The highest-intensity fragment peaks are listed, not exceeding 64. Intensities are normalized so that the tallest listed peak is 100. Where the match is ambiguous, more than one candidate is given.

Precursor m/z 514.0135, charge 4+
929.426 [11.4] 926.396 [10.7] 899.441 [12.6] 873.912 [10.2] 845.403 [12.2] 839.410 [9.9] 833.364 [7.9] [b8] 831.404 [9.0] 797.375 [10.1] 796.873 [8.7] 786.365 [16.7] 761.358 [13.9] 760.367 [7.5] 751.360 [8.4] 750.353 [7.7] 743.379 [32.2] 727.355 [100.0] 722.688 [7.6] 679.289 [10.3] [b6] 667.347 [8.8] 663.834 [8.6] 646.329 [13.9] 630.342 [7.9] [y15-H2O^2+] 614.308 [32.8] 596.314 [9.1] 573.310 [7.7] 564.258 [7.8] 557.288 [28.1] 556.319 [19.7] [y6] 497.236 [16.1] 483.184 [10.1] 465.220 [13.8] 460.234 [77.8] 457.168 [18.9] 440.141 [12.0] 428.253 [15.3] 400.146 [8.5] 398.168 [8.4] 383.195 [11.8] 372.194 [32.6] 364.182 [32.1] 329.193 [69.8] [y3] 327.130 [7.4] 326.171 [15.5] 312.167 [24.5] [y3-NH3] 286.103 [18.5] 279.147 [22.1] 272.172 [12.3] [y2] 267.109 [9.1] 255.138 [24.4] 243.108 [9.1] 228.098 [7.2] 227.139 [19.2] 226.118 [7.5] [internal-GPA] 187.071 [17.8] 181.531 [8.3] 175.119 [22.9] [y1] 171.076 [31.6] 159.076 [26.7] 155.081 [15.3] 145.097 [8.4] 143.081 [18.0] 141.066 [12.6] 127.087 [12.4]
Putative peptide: (fo)-HGNRGEPGPAGSVGPVGAVGPR
Confidence in the match: low, 40%
Measured neutral mass: 2052.025 Da

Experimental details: Derived from Mus musculus. Peptides were produced with trypsin as the protease. Which instrument and fragmentation? LTQ Orbitrap Elite and HCD.